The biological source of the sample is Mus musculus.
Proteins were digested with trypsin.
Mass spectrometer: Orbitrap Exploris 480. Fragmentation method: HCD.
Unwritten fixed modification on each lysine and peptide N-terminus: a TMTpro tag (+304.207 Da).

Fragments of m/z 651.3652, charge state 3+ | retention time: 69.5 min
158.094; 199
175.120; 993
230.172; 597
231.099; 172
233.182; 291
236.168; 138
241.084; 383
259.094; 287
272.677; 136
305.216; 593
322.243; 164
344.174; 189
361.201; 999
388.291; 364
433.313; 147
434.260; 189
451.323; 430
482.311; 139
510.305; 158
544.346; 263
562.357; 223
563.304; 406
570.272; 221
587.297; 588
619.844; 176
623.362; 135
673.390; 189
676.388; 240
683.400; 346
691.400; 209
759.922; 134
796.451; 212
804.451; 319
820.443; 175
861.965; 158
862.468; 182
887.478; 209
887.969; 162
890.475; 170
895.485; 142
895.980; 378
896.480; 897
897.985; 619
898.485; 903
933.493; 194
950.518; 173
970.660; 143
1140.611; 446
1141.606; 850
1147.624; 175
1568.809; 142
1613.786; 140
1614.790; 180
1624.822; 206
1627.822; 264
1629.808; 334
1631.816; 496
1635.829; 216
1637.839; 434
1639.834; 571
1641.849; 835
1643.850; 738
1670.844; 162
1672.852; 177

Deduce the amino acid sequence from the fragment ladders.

The precursor at m/z 651.3652, charge 3+, has a neutral mass of 1951.074 Da.

y series, C-terminal end first, starting from the mass of water plus a proton (19.018):
y1 175.120: +156.102 = R
y2 361.201: +186.081 = W
y4 587.297: +226.096 = maybe E + P; order not shown
Delta mass, final y ion to intact peptide (MH+): 1364.78 = an unread stretch

The b ions, taken from the N-terminus, build up from a proton (1.007):
b1 434.260: +433.253 = E with the terminal +304.21
b2 563.304: +129.044 = E
b3 676.388: +113.084 = L/I
b4 804.451: +128.063 = Q
b5 933.493: +129.042 = E

Given the precursor mass, the b ion at 933.493 and the y ion at 587.297 break bonds that are 432.30 apart: K(+304.21)

Reading, N- to C-terminus: EELQEK[gap 226.096]WR (unresolved stretches are given as masses). I and L are not distinguished.

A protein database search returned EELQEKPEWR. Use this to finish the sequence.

- PE: calculated 226.095, observed 226.096
The peptide's calculated mass is 1951.066 Da.

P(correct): 99%
Peak labels: 175.120 y1 +R; 361.201 y2 +W; 587.297 y4 +PE; 510.305 y5++ +K; 759.922 y9++; 434.260 b1 +E; 563.304 b2 +E; 676.388 b3 +L; 804.451 b4 +Q; 933.493 b5 +E; 683.400 b6++ +K; 796.451 b8++ +PE; 158.094 y1-NH3; 344.174 y2-NH3; 570.272 y4-NH3; 305.216 tag ion